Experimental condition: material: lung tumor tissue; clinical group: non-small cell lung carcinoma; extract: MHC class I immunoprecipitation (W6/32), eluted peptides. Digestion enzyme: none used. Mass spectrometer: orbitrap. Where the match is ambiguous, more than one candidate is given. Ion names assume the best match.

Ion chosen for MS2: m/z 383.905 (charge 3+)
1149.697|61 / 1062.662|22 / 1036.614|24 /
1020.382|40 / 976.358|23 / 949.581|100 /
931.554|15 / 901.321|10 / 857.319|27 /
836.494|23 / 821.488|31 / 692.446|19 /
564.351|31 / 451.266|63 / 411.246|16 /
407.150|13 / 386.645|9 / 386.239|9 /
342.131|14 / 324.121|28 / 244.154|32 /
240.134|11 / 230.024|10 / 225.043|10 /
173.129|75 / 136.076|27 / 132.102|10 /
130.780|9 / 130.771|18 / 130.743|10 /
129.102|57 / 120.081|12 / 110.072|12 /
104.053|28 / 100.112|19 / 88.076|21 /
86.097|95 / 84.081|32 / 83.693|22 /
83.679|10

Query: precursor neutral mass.
It comes to 1148.693 Da, via (m/z − 1.00728) × 3.

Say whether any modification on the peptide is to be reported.
None.

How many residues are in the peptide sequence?
It contains 9 residues.

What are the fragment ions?
y_7 (949.581) | Imm-L/I (86.097) | a_2 (173.129) | y_3 (451.266) | precursor (1149.697) | Imm-K-NH3 (84.081) | y_6 (821.488) | y_4 (564.351) | Imm-Y (136.076) | y_8 (1062.662) | y_5 (692.446) | y_6(2+) (411.246) | y_1 (132.102) | KEK internal (386.239)

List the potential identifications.
SLKEKIYRL (confidence 99%)

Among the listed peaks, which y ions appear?
y1, y3, y4, y5, y6, y7 and y8.

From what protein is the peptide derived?
KN motif and ankyrin repeat domain-containing protein 1 (KANK1, Q14678), residues 464 to 472.

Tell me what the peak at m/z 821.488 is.
You are looking at y_6 at m/z 821.488, which corresponds to the last 6 residues (EKIYRL), charge 1+.